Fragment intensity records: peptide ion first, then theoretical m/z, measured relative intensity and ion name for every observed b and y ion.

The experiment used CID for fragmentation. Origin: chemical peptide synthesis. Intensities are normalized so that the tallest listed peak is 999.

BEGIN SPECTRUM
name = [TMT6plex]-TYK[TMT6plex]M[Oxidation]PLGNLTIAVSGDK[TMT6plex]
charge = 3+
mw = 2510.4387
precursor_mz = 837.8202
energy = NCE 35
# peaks
376.276;291 = y1, 499.791;42 = b4++, 548.324;208 = y3
604.859;83 = b6++, 633.370;42 = b7++, 635.356;458 = y4
690.391;125 = b8++, 734.425;250 = y5, 746.934;291 = b9++
797.457;291 = b10++, 805.462;999 = y6, 853.999;250 = b11++
889.518;333 = b12++, 918.546;166 = y7, 939.052;208 = b13++
982.568;208 = b14++, 1019.593;166 = y8, 1068.592;125 = b16++
1132.677;42 = y9
END SPECTRUM

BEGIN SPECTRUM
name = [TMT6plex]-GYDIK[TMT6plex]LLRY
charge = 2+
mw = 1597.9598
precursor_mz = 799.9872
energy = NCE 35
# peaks
287.192;40 = b1, 338.182;30 = y2, 450.255;80 = b2
451.266;50 = y3, 461.308;20 = y5++, 517.850;519 = y6++
564.350;100 = y4, 565.282;999 = b3, 575.363;160 = y7++
631.400;160 = b7++, 656.895;40 = y8++, 678.366;70 = b4
709.450;649 = b8++, 921.608;80 = y5, 1034.692;929 = y6
1035.624;420 = b5, 1148.708;60 = b6, 1149.719;90 = y7
1261.792;80 = b7, 1312.783;30 = y8
END SPECTRUM

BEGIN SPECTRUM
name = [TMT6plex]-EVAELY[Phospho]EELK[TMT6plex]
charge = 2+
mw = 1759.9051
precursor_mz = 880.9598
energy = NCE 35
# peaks
359.213;579 = b1, 376.276;999 = y1, 458.281;739 = b2
489.360;519 = y2, 529.318;559 = b3, 618.402;400 = y3
652.323;10 = y8++, 658.361;669 = b4, 747.445;260 = y4
771.445;549 = b5, 990.475;480 = y5, 1014.475;220 = b6
1103.559;549 = y6, 1143.517;300 = b7, 1232.601;30 = y7
1272.560;470 = b8, 1303.638;889 = y8, 1385.644;509 = b9
1402.707;440 = y9
END SPECTRUM

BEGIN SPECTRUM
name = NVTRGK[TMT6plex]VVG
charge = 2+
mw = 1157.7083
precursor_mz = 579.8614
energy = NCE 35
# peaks
175.108;20 = y2, 214.119;80 = b2, 274.176;30 = y3
315.166;40 = b3, 422.782;110 = y6++, 443.277;260 = b6++
471.267;260 = b4, 473.306;130 = y7++, 492.811;559 = b7++
522.840;150 = y8++, 528.289;579 = b5, 542.345;999 = b8++
631.434;60 = y4, 688.456;500 = y5, 844.557;30 = y6
885.547;40 = b6, 945.604;60 = y7, 984.615;120 = b7
END SPECTRUM

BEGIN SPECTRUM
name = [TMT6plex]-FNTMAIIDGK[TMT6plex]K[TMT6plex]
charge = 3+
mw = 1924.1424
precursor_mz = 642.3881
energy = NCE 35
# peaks
367.270;10 = y2++, 376.276;100 = y1, 377.239;60 = b1
395.781;999 = y3++, 453.295;80 = y4++, 491.282;30 = b2
509.837;50 = y5++, 566.379;50 = y6++, 592.329;40 = b3
601.897;70 = y7++, 667.418;40 = y8++, 717.941;50 = y9++
723.370;30 = b4, 775.444;160 = b10++, 790.555;70 = y3
794.407;90 = b5, 905.582;80 = y4, 907.491;80 = b6
1018.666;40 = y5, 1020.575;40 = b7, 1135.602;320 = b8
END SPECTRUM